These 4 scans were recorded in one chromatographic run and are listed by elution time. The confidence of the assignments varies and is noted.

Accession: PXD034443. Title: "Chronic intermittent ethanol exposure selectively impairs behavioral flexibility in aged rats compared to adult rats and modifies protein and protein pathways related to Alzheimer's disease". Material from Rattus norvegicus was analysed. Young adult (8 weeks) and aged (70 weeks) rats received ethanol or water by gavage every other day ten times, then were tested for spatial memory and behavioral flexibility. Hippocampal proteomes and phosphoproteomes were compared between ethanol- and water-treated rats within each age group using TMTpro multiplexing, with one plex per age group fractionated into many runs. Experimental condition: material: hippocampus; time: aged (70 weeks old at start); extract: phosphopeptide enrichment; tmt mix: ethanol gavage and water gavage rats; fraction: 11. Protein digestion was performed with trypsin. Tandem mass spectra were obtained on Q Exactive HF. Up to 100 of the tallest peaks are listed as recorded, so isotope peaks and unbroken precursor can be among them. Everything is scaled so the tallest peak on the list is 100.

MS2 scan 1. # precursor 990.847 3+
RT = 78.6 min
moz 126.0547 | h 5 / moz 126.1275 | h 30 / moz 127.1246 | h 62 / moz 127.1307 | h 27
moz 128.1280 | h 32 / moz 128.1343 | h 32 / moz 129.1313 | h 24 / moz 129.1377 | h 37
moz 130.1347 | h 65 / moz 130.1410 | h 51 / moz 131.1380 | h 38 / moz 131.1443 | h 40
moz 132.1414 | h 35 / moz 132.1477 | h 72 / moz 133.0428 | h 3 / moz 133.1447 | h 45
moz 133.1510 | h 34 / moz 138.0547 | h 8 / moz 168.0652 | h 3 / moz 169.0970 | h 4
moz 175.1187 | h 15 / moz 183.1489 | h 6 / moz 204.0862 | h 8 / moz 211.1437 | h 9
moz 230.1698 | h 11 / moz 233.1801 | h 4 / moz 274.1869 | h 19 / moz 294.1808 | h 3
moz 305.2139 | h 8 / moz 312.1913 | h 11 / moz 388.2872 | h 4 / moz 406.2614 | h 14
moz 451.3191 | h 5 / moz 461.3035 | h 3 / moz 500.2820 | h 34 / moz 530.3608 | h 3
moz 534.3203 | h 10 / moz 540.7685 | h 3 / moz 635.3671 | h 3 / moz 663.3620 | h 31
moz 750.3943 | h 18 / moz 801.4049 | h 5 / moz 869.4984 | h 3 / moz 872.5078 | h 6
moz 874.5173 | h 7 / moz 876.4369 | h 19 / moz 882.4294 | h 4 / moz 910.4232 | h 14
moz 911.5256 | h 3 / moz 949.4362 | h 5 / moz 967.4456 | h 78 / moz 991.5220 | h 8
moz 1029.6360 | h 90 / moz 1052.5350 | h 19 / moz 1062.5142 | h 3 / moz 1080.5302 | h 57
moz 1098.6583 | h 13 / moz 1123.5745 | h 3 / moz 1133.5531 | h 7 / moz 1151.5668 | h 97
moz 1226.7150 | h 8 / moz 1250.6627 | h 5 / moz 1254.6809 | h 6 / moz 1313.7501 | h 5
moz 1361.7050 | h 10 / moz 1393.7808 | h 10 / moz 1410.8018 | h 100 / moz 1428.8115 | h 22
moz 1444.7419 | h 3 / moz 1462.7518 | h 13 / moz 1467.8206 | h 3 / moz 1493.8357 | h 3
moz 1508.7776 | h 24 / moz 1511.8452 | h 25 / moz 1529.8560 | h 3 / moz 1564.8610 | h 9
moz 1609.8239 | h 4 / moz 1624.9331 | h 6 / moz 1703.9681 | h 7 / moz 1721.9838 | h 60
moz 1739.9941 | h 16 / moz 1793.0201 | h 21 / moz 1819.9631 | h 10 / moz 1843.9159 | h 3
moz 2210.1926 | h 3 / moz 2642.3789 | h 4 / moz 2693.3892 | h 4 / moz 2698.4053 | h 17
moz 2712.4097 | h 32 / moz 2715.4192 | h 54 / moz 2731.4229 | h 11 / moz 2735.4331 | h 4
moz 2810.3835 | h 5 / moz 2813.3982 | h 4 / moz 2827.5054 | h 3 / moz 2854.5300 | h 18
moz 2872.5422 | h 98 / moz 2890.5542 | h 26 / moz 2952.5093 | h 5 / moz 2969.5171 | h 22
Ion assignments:
175.1187 → y1+
274.1869 → y2+
500.2820 → y4+
1029.6360 → y6+
1508.7776 → y10+
1609.8239 → y11+
1819.9631 → y13+
406.2614 → b1+
534.3203 → b2+
663.3620 → b3+
750.3943 → b4+
910.4232 → b5+
967.4456 → b6+
1080.5302 → b7+
1151.5668 → b8+
1361.7050 → b10+
1462.7518 → b11+
1098.6583 → y7-H3PO4+
1226.7150 → y8-H3PO4+
1313.7501 → y9-H3PO4+
1410.8018 → y10-H3PO4+
1511.8452 → y11-H3PO4+
1624.9331 → y12-H3PO4+
1721.9838 → y13-H3PO4+
1793.0201 → y14-H3PO4+
2210.1926 → y18-H3PO4+
949.4362 → b6-H2O+
1062.5142 → b7-H2O+
1133.5531 → b8-H2O+
1444.7419 → b11-H2O+
1843.9159 → b15-H3PO4+
635.3671 → a3+
882.4294 → a5+
1052.5350 → a7+
1123.5745 → a8+
169.0970 → internal-AP
183.1489 → internal-PL-CO
211.1437 → internal-PL
294.1808 → internal-PLT-H2O
312.1913 → internal-PLT
530.3608 → internal-PK[+304.2071]
133.0428 → Imm-C(cam)
305.2139 → cleaved tag
126.1275 → reporter ion
127.1246 → reporter ion
127.1307 → reporter ion
128.1280 → reporter ion
128.1343 → reporter ion
129.1313 → reporter ion
129.1377 → reporter ion
130.1347 → reporter ion
130.1410 → reporter ion
131.1380 → reporter ion
131.1443 → reporter ion
132.1414 → reporter ion
132.1477 → reporter ion
133.1447 → reporter ion
133.1510 → reporter ion
Candidate: [+304.2071]-TQESC[+57.0215]GIAPLTPSQS[+79.9663]PK[+304.2071]PEVR - high, 99%
Share of listed intensity explained: 75%; Precursor neutral mass: 2969.519 Da

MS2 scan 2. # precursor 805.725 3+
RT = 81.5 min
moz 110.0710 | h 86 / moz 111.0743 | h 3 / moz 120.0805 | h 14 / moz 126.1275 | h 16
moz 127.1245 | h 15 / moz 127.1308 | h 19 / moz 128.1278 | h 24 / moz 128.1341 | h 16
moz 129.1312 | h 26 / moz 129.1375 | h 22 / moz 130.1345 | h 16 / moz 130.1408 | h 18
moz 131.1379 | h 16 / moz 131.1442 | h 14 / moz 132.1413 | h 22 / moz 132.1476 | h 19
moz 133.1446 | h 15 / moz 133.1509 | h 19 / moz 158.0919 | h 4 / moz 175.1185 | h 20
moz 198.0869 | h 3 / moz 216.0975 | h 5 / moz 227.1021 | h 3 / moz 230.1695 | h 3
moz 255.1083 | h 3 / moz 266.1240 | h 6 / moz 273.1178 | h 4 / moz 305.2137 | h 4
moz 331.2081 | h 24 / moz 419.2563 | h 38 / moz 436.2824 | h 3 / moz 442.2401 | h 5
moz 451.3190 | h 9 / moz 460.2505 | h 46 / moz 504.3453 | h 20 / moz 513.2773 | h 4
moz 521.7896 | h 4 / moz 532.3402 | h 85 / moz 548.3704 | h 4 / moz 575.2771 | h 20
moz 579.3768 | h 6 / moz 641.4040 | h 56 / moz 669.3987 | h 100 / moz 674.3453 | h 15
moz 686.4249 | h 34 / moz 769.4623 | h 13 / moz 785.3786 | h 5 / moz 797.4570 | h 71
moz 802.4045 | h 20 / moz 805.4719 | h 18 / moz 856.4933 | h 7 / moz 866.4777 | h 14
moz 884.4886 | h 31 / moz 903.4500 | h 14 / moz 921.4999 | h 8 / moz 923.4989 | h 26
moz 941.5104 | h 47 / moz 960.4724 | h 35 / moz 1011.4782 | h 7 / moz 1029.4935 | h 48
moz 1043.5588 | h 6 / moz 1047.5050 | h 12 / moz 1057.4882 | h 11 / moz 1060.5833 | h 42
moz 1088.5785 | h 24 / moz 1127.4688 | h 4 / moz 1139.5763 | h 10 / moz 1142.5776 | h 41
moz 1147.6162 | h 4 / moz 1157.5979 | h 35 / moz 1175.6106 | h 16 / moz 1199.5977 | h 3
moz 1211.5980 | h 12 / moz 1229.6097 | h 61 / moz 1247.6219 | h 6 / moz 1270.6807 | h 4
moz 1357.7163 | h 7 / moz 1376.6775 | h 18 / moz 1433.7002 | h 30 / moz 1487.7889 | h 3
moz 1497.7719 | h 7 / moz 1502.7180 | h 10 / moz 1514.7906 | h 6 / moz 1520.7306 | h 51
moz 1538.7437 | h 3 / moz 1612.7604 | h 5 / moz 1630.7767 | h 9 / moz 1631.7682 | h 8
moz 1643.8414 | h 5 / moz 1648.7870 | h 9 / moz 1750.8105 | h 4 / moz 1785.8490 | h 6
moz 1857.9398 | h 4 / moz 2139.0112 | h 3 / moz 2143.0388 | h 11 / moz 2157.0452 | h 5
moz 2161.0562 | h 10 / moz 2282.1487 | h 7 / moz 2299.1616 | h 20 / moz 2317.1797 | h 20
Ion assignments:
175.1185 → y1+
331.2081 → y3+
460.2505 → y4+
575.2771 → y5+
674.3453 → y6+
802.4045 → y7+
903.4500 → y8+
960.4724 → y9+
1127.4688 → y10+
419.2563 → b1+
532.3402 → b2+
669.3987 → b3+
797.4570 → b4+
884.4886 → b5+
941.5104 → b6+
1088.5785 → b7+
1175.6106 → b8+
158.0919 → y1-NH3+
442.2401 → y4-H2O+
785.3786 → y7-NH3+
1029.4935 → y10-H3PO4+
1142.5776 → y11-H3PO4+
1229.6097 → y12-H3PO4+
1376.6775 → y13-H3PO4+
1433.7002 → y14-H3PO4+
1520.7306 → y15-H3PO4+
1648.7870 → y16-H3PO4+
1785.8490 → y17-H3PO4+
866.4777 → b5-H2O+
923.4989 → b6-H2O+
1157.5979 → b8-H2O+
1270.6807 → b9-H2O+
1357.7163 → b10-H3PO4+
1643.8414 → b13-H3PO4+
1857.9398 → b15-H3PO4+
504.3453 → a2+
641.4040 → a3+
769.4623 → a4+
856.4933 → a5+
1060.5833 → a7+
1147.6162 → a8+
198.0869 → internal-QS-H2O
216.0975 → internal-QS
255.1083 → internal-QSG-H2O
266.1240 → internal-HQ
273.1178 → internal-QSG
110.0710 → Imm-H
120.0805 → Imm-F
305.2137 → cleaved tag
126.1275 → reporter ion
127.1245 → reporter ion
127.1308 → reporter ion
128.1278 → reporter ion
128.1341 → reporter ion
129.1312 → reporter ion
129.1375 → reporter ion
130.1345 → reporter ion
130.1408 → reporter ion
131.1379 → reporter ion
131.1442 → reporter ion
132.1413 → reporter ion
132.1476 → reporter ion
133.1446 → reporter ion
133.1509 → reporter ion
111.0743 → Imm-H M+1
Candidate: [+304.2071]-NLHQSGFSLS[+79.9663]GTQVDEGVR - high, 99%
Share of listed intensity explained: 84%; Organism: Rattus norvegicus; Precursor neutral mass: 2414.153 Da

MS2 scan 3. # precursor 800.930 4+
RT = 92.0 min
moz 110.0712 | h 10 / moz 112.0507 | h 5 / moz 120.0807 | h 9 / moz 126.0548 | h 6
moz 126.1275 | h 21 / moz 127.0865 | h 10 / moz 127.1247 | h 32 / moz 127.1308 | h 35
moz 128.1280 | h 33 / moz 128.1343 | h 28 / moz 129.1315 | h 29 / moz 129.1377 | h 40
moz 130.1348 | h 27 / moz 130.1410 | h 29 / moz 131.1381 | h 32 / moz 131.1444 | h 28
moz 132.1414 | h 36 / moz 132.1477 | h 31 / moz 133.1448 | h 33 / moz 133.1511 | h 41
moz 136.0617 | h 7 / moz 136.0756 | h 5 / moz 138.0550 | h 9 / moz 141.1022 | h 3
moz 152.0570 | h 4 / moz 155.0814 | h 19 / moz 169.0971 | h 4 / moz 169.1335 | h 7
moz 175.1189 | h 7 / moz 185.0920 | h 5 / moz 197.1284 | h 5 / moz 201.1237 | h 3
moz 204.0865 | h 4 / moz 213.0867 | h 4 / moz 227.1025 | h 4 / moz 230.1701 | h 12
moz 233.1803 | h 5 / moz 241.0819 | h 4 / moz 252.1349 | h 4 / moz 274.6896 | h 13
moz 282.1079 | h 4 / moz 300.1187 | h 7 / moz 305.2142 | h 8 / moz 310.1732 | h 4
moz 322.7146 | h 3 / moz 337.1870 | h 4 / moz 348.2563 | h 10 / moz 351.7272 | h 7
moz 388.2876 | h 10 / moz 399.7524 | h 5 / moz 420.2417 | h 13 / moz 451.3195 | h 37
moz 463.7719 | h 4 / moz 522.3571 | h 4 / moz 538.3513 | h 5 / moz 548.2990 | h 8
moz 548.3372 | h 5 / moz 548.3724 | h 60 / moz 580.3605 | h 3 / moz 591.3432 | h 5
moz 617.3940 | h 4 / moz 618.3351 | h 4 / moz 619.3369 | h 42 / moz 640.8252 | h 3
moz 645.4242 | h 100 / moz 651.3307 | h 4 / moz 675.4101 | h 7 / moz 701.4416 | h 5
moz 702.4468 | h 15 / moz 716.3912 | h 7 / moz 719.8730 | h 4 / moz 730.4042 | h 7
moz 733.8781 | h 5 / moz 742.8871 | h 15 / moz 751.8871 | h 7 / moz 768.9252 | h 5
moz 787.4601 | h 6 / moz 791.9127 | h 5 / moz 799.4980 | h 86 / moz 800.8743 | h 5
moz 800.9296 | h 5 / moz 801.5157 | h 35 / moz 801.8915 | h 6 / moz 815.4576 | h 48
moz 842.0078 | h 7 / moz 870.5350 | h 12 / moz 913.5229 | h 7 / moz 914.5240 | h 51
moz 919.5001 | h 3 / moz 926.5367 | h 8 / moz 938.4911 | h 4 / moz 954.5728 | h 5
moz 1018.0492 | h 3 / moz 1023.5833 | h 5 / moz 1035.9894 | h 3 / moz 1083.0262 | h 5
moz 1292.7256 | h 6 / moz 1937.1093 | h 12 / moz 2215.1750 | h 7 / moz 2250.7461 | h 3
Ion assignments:
451.3195 → y1+
548.3724 → y2+
274.6896 → y2++
645.4242 → y3+
702.4468 → y4+
351.7272 → y4++
870.5350 → y6+
420.2417 → b1+
548.2990 → b2+
619.3369 → b3+
716.3912 → b4+
815.4576 → b5+
914.5240 → b6+
919.5001 → b12++
842.0078 → b11-H3PO4++
1018.0492 → b14-H3PO4++
591.3432 → a3+
787.4601 → a5+
800.9296 → prec++++
127.0865 → internal-PG-CO
141.1022 → internal-AP-CO
155.0814 → internal-PG
169.0971 → internal-AP
169.1335 → internal-PV-CO
197.1284 → internal-PV
252.1349 → internal-PGP
305.2142 → cleaved tag
126.1275 → reporter ion
127.1247 → reporter ion
127.1308 → reporter ion
128.1280 → reporter ion
128.1343 → reporter ion
129.1315 → reporter ion
129.1377 → reporter ion
130.1348 → reporter ion
130.1410 → reporter ion
131.1381 → reporter ion
131.1444 → reporter ion
132.1414 → reporter ion
132.1477 → reporter ion
133.1448 → reporter ion
133.1511 → reporter ion
Candidate: [+304.2071]-DQAPVVPGS[+79.9663]LK[+304.2071]GQS[+79.9663]PTAPGPPK[+304.2071] - fairly high, 90% / [+304.2071]-DQAPVVPGS[+79.9663]LK[+304.2071]GQSPT[+79.9663]APGPPK[+304.2071] - very low, 5%
Share of listed intensity explained: 69%; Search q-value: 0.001; Organism: Rattus norvegicus; Precursor neutral mass: 3199.691 Da

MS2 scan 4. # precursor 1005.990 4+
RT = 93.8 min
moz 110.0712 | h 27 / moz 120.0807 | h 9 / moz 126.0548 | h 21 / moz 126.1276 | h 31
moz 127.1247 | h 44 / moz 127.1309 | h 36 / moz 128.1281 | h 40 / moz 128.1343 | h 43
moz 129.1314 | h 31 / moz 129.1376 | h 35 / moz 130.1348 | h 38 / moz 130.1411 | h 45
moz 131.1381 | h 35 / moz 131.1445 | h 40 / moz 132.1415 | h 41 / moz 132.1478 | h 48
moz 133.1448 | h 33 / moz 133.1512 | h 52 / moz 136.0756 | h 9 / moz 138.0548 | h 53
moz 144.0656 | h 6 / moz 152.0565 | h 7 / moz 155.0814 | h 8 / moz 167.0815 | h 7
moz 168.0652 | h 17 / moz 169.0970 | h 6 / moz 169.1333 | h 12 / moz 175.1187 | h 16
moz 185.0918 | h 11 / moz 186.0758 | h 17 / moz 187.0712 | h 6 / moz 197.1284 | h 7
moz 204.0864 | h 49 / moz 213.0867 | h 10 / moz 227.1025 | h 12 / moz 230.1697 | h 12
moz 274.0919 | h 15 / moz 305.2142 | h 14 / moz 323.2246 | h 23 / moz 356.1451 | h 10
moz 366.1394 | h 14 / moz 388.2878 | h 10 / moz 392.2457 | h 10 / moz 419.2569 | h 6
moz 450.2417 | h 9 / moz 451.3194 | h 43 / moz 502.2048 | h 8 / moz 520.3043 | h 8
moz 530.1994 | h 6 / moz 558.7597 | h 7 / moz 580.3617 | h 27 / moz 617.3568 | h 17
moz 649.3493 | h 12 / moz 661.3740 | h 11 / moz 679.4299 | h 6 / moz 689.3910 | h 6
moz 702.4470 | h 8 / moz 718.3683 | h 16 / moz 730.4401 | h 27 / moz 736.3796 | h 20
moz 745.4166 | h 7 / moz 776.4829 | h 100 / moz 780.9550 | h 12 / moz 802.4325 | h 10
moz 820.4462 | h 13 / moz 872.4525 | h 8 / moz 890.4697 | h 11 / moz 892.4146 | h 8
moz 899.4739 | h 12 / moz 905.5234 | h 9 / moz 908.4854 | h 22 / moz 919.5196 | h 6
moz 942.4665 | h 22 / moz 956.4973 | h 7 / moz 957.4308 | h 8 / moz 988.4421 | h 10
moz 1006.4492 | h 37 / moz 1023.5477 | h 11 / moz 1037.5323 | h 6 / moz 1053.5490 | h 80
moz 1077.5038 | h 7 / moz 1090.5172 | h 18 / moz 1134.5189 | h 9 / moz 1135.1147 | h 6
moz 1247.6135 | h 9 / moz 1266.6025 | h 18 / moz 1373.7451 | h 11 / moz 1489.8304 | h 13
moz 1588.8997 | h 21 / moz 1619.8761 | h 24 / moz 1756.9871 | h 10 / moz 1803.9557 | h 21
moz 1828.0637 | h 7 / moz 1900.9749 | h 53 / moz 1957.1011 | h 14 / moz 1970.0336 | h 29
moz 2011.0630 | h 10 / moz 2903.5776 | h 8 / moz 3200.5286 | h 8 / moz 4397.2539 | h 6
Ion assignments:
175.1187 → y1+
892.4146 → y8+
1090.5172 → y10+
1619.8761 → y12+
1803.9557 → y14+
419.2569 → b1+
689.3910 → b4+
890.4697 → b6+
1037.5323 → b7+
1266.6025 → b9+
1970.0336 → y16-H3PO4+
872.4525 → b6-H2O+
120.0807 → Imm-F
305.2142 → cleaved tag
126.1276 → reporter ion
127.1247 → reporter ion
127.1309 → reporter ion
128.1281 → reporter ion
128.1343 → reporter ion
129.1314 → reporter ion
129.1376 → reporter ion
130.1348 → reporter ion
130.1411 → reporter ion
131.1381 → reporter ion
131.1445 → reporter ion
132.1415 → reporter ion
132.1478 → reporter ion
133.1448 → reporter ion
133.1512 → reporter ion
Candidate: [+304.2071]-NVGNNSFNDIM[+15.9949]EANLPS[+79.9663]PSPK[+304.2071]PTPSSDMTVR - low, 60% / [+304.2071]-NVGNNSFNDIM[+15.9949]EANLPSPS[+79.9663]PK[+304.2071]PTPSSDMTVR - very low, 30%
Precursor neutral mass: 4019.931 Da